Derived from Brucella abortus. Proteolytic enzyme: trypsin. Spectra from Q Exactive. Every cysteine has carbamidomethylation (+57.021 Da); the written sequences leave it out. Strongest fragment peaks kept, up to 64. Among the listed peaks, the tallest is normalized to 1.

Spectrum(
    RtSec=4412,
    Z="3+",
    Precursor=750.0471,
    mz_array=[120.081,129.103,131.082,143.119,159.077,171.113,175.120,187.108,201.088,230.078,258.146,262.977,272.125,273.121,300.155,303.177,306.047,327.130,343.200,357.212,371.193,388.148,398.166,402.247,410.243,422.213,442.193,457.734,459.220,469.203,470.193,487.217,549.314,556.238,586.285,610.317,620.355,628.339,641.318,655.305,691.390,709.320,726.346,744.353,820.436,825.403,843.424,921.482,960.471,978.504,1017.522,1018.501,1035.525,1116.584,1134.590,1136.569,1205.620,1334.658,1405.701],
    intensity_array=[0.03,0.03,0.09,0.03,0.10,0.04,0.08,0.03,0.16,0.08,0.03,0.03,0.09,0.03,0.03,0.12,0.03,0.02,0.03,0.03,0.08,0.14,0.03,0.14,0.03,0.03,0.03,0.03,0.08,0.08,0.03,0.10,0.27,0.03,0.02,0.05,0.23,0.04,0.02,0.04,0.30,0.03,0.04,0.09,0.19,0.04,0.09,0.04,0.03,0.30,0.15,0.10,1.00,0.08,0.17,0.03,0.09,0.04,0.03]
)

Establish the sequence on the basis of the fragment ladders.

Converting the precursor at m/z 750.0471 (3+) to neutral mass gives 2247.119 Da.

Reading from the C-terminal end, the y series starts at water plus a proton (19.018):
y1 175.120: +156.102 = R
y2 303.177: +128.057 = Q
y3 402.247: +99.070 = V
y4 549.314: +147.067 = F
y5 620.355: +71.041 = A
y6 691.390: +71.035 = A
y7 820.436: +129.046 = E
y8 921.482: +101.046 = T
y9 978.504: +57.022 = G
y10 1035.525: +57.021 = G
y11 1134.590: +99.065 = V
y12 1205.620: +71.030 = A
y13 1334.658: +129.038 = E
y14 1405.701: +71.043 = A
Spacing between the final y ion and MH+: 842.43 = a stretch of undetermined residues

With a proton (1.007) as the starting point, the b ladder from the N-terminus reads:
b2 159.077: +158.070 = maybe A + S, or G + T; order not shown
b3 273.121: +114.044 = N
b4 388.148: +115.027 = D
b5 487.217: +99.069 = V
b? 744.353: +257.136 = maybe A + W, or E + K, or R + T; order not shown
b? 843.424: +99.071 = V

Combined: (158.070 Da)NDV(257.136 Da)VAEAVGGTEAAFVQR. These steps give only the mass of each gap.

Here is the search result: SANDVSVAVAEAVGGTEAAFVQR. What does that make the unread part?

158.070 = SA (calculated 158.069)
257.136 = SVA (calculated 257.138)
The whole peptide comes to 2247.113 Da, against 2247.119 measured.

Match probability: 99%
Ion assignments: imm. F at 120.081; a2 at 131.082; internal VA-CO at 143.119; b2 at 159.077; internal VA at 171.113; y1 at 175.120; internal VS at 187.108; internal AE at 201.088; internal ND at 230.078; internal SVA at 258.146; internal AEA at 272.125; b3 at 273.121; internal VAE at 300.155; y2 at 303.177; internal VSVA at 357.212; internal AVAE at 371.193; b4 at 388.148; y3 at 402.247; a5 at 459.220; b5-H2O at 469.203; b5-NH3 at 470.193; b5 at 487.217; y4 at 549.314; b6-H2O at 556.238; y5 at 620.355; b7-H2O at 655.305; y6 at 691.390; b8-H2O at 726.346; b8 at 744.353; y7 at 820.436; b9-H2O at 825.403; b9 at 843.424; y8 at 921.482; y9 at 978.504; y10-H2O at 1017.522; y10-NH3 at 1018.501; y10 at 1035.525; y11-H2O at 1116.584; y11 at 1134.590; y12 at 1205.620; y13 at 1334.658; y14 at 1405.701